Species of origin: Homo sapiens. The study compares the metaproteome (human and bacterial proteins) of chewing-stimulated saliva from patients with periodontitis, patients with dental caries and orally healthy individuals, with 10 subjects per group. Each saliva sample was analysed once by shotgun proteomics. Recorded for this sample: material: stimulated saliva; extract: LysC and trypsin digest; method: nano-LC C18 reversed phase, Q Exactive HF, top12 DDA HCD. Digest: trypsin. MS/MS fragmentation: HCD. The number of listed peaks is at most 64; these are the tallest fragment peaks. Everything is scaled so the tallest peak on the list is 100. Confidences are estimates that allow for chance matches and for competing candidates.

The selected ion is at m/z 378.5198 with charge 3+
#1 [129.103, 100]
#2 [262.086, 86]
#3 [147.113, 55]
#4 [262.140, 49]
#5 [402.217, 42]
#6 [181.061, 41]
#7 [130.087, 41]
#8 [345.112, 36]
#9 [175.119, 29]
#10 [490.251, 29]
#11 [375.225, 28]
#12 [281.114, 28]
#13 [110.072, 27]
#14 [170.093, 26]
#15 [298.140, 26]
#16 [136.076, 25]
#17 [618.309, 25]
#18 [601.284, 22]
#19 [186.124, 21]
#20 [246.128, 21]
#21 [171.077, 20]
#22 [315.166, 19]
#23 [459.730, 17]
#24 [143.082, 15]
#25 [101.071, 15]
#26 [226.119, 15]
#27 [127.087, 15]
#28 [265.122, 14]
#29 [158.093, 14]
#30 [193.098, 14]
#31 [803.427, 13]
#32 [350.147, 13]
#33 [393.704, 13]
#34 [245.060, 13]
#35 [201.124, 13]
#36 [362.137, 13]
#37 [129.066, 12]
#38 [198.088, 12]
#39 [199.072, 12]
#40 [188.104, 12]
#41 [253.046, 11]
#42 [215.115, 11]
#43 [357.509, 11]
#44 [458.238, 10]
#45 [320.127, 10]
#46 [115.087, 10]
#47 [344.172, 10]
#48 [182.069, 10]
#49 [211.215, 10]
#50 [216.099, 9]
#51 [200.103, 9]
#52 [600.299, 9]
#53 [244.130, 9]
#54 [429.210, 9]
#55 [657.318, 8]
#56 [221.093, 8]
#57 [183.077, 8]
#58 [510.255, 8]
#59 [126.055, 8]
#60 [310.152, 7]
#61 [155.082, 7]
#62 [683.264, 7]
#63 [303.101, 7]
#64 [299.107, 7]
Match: NTDGKQDLDK
How sure: 0.99
Modified residues: none; Backbone bonds with an ion: 8 of 9; From protein: Sciellin (SCEL, O95171); Position in protein: 481-490; Precursor neutral mass: 1132.538 Da; Order taken from the database: G4-K5
Ion assignments: immonium Q = 101.071, y1-H2O = 129.103, y1-NH3 = 130.087, y1 = 147.113, a2 = 188.104, b2-H2O = 198.088, b2-NH3 = 199.072, b2 = 216.099, y2-H2O = 244.130, y2 = 262.140, y3 = 375.225, y7-NH3++ = 393.704, y7++ = 402.217, int. DGKQ = 429.210, y8++ = 459.730, y4 = 490.251, y9++ = 510.255, y5-H2O = 600.299, y5-NH3 = 601.284, y5 = 618.309, y7 = 803.427